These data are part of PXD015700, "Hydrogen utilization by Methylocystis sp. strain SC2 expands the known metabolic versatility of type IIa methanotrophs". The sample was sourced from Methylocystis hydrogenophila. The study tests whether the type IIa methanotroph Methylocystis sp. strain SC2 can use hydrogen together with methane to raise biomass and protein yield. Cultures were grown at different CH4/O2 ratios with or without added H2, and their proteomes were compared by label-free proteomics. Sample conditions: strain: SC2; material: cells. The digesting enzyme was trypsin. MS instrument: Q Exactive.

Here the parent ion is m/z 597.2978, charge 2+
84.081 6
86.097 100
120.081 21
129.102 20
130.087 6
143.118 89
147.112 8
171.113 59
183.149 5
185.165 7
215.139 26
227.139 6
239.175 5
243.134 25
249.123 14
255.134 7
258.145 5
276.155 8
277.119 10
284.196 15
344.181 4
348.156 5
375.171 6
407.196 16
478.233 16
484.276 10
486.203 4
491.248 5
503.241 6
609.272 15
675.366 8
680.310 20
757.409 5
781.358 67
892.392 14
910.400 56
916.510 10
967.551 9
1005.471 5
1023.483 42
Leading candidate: AVIETAMAMEK (near certain, 99%)
Mods: none
Chemical formula: C50H88N12O17S2
Monoisotopic mass: 1192.5832 Da
Precursor error: -1.8 ppm
Share of listed intensity explained: 83%
Cleavages seen: 9 of 10
Stretches of unproven order: A1-V2
Peak identities: 84.081 imm K-NH3; 86.097 imm L/I; 129.102 y1-H2O; 130.087 y1-NH3; 143.118 a2; 147.112 y1; 171.113 b2; 215.139 int. IE-CO; 243.134 int. IE; 258.145 y2-H2O; 276.155 y2; 284.196 b3; 344.181 int. IET; 375.171 int. TAMA; 407.196 y3; 478.233 y4; 503.241 y9-H2O++; 609.272 y5; 680.310 y6; 781.358 y7; 892.392 y8-H2O; 910.400 y8; 1005.471 y9-H2O; 1023.483 y9